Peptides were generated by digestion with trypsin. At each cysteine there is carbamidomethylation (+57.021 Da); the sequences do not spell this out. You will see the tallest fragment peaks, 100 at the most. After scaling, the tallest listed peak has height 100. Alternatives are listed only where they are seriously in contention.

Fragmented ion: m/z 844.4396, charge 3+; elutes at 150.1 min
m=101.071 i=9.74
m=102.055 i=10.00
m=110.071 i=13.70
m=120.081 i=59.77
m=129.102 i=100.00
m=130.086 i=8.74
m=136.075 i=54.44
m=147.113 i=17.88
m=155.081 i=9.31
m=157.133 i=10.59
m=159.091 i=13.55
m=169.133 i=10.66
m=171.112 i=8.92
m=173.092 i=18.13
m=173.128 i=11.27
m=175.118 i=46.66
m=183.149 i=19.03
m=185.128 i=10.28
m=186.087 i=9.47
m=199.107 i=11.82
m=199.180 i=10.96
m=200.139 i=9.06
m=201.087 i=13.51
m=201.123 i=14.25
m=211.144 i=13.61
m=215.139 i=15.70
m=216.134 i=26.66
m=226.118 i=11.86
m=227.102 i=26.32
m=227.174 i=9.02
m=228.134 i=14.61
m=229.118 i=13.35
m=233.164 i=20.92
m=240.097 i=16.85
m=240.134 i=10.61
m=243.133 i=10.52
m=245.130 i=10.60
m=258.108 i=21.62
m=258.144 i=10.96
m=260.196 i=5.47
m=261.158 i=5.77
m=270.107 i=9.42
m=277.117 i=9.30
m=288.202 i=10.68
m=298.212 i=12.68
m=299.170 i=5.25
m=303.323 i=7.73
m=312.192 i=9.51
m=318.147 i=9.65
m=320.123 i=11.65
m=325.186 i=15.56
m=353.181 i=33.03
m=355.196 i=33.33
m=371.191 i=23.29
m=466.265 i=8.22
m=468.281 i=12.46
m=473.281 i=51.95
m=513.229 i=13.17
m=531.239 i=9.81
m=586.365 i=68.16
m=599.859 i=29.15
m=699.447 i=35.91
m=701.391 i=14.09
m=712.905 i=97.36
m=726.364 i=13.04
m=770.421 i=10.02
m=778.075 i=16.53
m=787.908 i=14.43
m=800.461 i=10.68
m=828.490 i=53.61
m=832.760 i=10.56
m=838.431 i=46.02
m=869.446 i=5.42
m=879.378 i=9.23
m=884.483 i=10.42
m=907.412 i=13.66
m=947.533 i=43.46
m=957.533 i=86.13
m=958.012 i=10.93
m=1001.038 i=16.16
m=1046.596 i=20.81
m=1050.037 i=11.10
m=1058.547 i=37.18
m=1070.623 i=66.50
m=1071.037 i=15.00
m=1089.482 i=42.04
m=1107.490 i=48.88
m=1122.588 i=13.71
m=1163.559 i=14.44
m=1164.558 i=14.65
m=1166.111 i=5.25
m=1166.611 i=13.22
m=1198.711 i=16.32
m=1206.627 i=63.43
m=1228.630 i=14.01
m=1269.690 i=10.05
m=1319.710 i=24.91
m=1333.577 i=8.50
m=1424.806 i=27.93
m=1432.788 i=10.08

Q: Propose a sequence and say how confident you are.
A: {"EASKDSFNLDPEKLEEILGQIR": 0.99}

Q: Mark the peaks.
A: 101.071 = imm(Q), 102.055 = a1, 120.081 = imm(F), 171.112 = internal-LG, 173.092 = a2, 175.118 = y1, 186.087 = internal-GQ, 199.107 = internal-PE-28, 199.180 = internal-IL-28, 200.139 = internal-NL-28, 201.087 = b2, 201.123 = internal-LD-28, 215.139 = internal-LE-28, 216.134 = internal-SK, 227.102 = internal-PE, 227.174 = internal-IL, 228.134 = internal-NL, 229.118 = internal-LD, 240.134 = internal-EK-18, 243.133 = internal-LE, 258.144 = internal-EK, 270.107 = b3-18, 288.202 = y2, 299.170 = internal-LGQ, 355.196 = internal-PEK, 468.281 = internal-PEKL, 473.281 = y4, 513.229 = b5-18, 531.239 = b5, 586.365 = y5, 599.859 = y10(2+), 699.447 = y6, 712.905 = y12(2+), 726.364 = internal-PEKLEE, 770.421 = y13(2+), 828.490 = y7, 838.431 = prec-18(3+), 879.378 = b8, 957.533 = y8, 1001.038 = y17(2+), 1050.037 = y18-17(2+), 1070.623 = y9, 1089.482 = b10-18, 1107.490 = b10, 1122.588 = y19(2+), 1166.111 = y20(2+), 1166.611 = y20(2+)+i, 1198.711 = y10, 1333.577 = b12, 1424.806 = y12